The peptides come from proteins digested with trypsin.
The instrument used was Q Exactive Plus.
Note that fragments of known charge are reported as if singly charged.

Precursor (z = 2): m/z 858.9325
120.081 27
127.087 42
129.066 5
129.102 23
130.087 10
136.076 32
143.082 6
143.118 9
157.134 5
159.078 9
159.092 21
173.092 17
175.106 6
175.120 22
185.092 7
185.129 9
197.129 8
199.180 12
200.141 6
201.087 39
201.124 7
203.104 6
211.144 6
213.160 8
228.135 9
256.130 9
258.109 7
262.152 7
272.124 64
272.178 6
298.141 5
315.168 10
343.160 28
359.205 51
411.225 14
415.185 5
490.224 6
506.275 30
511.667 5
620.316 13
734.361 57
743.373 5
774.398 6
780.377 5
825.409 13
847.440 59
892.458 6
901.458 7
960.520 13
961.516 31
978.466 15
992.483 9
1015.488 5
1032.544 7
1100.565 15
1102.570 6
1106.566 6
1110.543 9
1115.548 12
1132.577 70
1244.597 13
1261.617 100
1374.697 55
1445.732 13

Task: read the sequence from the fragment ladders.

The precursor ion at m/z 858.9325 carries charge 2+, so its neutral mass is 1715.850 Da.

y-ion series, C-terminus onward, starting at 19.018 (water plus a proton):
y1 175.120: +156.102 = R
y2 262.152: +87.032 = S
y3 359.205: +97.053 = P
y4 506.275: +147.070 = F
y5 620.316: +114.041 = N
y6 734.361: +114.045 = N
y7 847.440: +113.079 = L/I
y8 960.520: +113.080 = L/I
y9 1132.577: +172.057 = D(+57.02)
y10 1261.617: +129.040 = E
y11 1374.697: +113.080 = L/I
y12 1445.732: +71.035 = A
Step from the last y ion to MH+: 271.13 = tentatively D + R, order unknown

The b series is read from the N-terminus and starts from a proton (1.007):
b2 201.087: +200.080 = tentatively A + E, order unknown
b3 272.124: +71.037 = A
b4 343.160: +71.036 = A

Combined: (200.080 Da)AALED[Carbamidomethyl]LLNNFPSR. These steps give only the mass of each gap. I and L are not distinguished.

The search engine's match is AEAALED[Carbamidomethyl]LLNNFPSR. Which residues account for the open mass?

AE weighs 200.080, for the gap of 200.080.
Calculated mass 1715.848 Da; observed 1715.850 Da.

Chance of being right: 90%
Fragment annotation: 175.120 [y1]; 262.152 [y2]; 359.205 [y3]; 506.275 [y4]; 620.316 [y5]; 734.361 [y6]; 847.440 [y7]; 960.520 [y8]; 1132.577 [y9]; 1261.617 [y10]; 1374.697 [y11]; 1445.732 [y12]; 201.087 [b2]; 272.124 [b3]; 343.160 [b4]; 1115.548 [y9-17]; 1244.597 [y10-17]; 173.092 [a2]; 315.168 [a4]; 143.082 [internal AA]; 157.134 [internal AL-28]; 185.092 [internal PS]; 185.129 [internal AL]; 200.141 [internal LN-28]; 228.135 [internal LN]; 415.185 [internal LED[Carbamidomethyl]]; 120.081 [imm. F]